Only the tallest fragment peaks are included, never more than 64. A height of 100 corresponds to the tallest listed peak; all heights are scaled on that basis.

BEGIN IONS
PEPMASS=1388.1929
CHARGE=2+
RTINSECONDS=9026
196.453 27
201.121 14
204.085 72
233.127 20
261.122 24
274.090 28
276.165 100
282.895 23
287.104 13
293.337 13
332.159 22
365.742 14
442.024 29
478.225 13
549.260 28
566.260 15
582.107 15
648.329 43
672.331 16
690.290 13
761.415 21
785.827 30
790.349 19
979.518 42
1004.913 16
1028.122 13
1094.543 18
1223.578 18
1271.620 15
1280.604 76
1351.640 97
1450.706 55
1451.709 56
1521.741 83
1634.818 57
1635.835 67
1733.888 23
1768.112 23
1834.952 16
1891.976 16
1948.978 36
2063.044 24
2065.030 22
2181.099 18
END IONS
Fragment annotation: 276.165: y2 +TR; 478.225: y4 +SD; 549.260: y5 +A; 648.329: y6 +V; 761.415: y7 +I; 979.518: y9 +FA; 1094.543: y10 +D; 1223.578: y11 +E; 1280.604: y12 +G; 1351.640: y13 +A; 1450.706: y14 +V; 1521.741: y15 +A; 1634.818: y16 +L; 1733.888: y17 +V; 1834.952: y18 +T; 1891.976: y19 +G; 1948.978: y20 +G; 2063.044: y21 +N; 332.159: b3 +FSP; 566.260: b5 +YA; 201.121: int TV; 233.127: int PY-CO; 261.122: int PY; 1451.709: y14 13C; 1635.835: y16 13C
Top hit: FSPYAFNGGTVLAVAGEDFAIVASDTR
Assignment confidence: probable
PTMs: none | Formula: C126H187N31O40 | Monoisotopic mass: 2774.3552 Da | Mass error: +5.8 ppm | Protein: Proteasome subunit beta (PSMB1, A0A671U3W2) | Position in protein: 26-52 | Organism: Sparus aurata | Precursor neutral mass: 2774.371 Da

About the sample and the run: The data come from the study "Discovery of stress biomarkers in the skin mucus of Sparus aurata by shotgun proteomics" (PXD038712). This one is from Sparus aurata. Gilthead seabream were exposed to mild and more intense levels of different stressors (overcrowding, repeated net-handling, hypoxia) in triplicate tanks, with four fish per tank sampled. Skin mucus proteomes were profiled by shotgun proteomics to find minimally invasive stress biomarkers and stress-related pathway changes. Experimental condition: material: skin mucus; treatment: hypoxia. Protease for the digest: trypsin. Data acquired on Q Exactive.